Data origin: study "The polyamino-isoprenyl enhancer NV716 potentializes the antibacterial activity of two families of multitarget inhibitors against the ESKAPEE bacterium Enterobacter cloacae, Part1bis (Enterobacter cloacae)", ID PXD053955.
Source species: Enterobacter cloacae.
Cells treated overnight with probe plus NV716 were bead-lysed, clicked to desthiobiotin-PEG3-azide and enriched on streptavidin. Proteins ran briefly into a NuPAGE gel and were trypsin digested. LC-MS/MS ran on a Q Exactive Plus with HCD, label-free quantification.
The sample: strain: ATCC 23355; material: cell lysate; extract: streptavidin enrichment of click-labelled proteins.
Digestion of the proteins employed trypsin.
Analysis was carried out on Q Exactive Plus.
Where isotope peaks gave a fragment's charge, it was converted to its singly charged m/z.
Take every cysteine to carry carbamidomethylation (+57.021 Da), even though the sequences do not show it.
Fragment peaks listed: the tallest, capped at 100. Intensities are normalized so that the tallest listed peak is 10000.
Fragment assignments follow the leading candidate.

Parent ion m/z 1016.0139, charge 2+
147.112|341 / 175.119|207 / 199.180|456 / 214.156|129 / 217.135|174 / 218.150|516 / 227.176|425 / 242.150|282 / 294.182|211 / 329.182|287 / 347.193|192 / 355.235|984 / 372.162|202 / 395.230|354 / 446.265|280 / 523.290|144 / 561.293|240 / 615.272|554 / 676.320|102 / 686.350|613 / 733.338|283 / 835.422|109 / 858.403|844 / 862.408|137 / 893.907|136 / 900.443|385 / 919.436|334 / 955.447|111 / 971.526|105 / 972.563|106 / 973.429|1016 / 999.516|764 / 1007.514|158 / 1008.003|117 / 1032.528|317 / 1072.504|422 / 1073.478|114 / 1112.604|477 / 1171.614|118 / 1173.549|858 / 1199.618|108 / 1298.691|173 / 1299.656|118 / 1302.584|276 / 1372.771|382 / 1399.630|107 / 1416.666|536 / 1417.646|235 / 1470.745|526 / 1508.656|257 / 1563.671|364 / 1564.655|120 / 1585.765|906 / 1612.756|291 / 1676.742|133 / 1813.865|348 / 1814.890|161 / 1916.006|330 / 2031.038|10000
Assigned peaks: y1 = 147.112 | y2 = 218.150 | y3-18 = 329.182 | y3 = 347.193 | y4 = 446.265 | y5 = 561.293 | b5 = 615.272 | y6 = 676.320 | y7 = 733.338 | b8 = 900.443 | y9 = 919.436 | b9 = 999.516 | p-17(2+) = 1007.514 | y10 = 1032.528 | b10 = 1112.604 | b11 = 1199.618 | b12 = 1298.691 | b14 = 1470.745 | b15 = 1585.765 | b17 = 1813.865 | y18 = 1916.006 | p = 2031.038
Top candidate: DRVEDATLVLSVGDDVEAK
How sure: 99%
Also possible: none close
Theoretical neutral mass: 2030.0168 Da; Precursor error: -1.7 ppm; Intensity explained: 61%; Protein match: 30S ribosomal protein S1 (rpsA, A0A0A6H8M7); Organism: Enterobacter cloacae; Measured neutral mass: 2030.013 Da